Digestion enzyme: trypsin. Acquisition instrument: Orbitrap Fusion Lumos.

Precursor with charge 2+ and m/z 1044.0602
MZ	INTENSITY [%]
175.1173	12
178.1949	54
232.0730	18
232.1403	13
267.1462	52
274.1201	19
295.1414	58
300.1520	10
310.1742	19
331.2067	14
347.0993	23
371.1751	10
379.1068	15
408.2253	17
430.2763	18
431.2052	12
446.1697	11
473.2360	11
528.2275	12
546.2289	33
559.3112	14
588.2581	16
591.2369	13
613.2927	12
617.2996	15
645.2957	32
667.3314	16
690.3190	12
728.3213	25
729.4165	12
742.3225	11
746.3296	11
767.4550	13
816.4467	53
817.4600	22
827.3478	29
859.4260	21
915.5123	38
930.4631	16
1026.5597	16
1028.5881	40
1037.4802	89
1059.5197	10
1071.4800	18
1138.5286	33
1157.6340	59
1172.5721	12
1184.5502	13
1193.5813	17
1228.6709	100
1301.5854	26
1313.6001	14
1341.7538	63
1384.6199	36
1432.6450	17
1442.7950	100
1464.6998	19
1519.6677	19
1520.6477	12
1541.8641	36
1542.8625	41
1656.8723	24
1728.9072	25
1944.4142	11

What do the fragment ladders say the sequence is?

With m/z 1044.0602 and charge 2+, the precursor has a neutral mass of 2086.106 Da.

From the C-terminus, the y series, with water plus one proton (19.018) as its origin:
y1 175.1173: +156.0995 = R
y2 232.1403: +57.0230 = G
y3 331.2067: +99.0664 = V
y4 430.2763: +99.0696 = V
y5 559.3112: +129.0349 = E
y7 729.4165: +170.1053 = a gap that may be A + V, or G + L/I (this step gives no order)
y8 816.4467: +87.0302 = S
y9 915.5123: +99.0656 = V
y10 1028.5881: +113.0758 = L/I
y11 1157.6340: +129.0459 = E
y12 1228.6709: +71.0369 = A
y13 1341.7538: +113.0829 = L/I
y14 1442.7950: +101.0412 = T
y15 1541.8641: +99.0691 = V
y16 1656.8723: +115.0082 = D
Subtract the last y ion from the whole peptide (MH+): 430.24 = a gap (residues unknown)

Series: b; read from: N-terminus; start: a proton (1.007):
b? 431.2052: +430.1979 = a gap (residues unknown)
b? 546.2289: +115.0237 = D
b? 645.2957: +99.0668 = V
b? 746.3296: +101.0339 = T
b? 859.4260: +113.0964 = L/I
b? 930.4631: +71.0371 = A
b? 1059.5197: +129.0566 = E

Reading, N- to C-terminus: [430.1979]DVTLAELVS[170.1053]EVVGR (unresolved stretches are given as masses). Read L as L or I.

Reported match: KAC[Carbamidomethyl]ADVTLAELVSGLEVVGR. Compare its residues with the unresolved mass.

430.1979: KAC[Carbamidomethyl]A, 430.200 by calculation
170.1053: GL, 170.106 by calculation
The peptide's calculated mass is 2086.109 Da.

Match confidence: 0.99
Annotation: y1 (175.1173); AC[Carbamidomethyl] internal (232.0730); y2 (232.1403); GLE internal (300.1520); y3 (331.2067); C[Carbamidomethyl]AD internal (347.0993); y4 (430.2763); b4 (431.2052); b5-H2O (528.2275); b5 (546.2289); y5 (559.3112); a6 (617.2996); b6 (645.2957); b7-H2O (728.3213); y7 (729.4165); b7 (746.3296); y8 (816.4467); b8 (859.4260); y9 (915.5123); b9 (930.4631); y10 (1028.5881); b10 (1059.5197); y11 (1157.6340); b11 (1172.5721); y12 (1228.6709); y13 (1341.7538); y14 (1442.7950); y15 (1541.8641); y15 iso1 (1542.8625); y16 (1656.8723)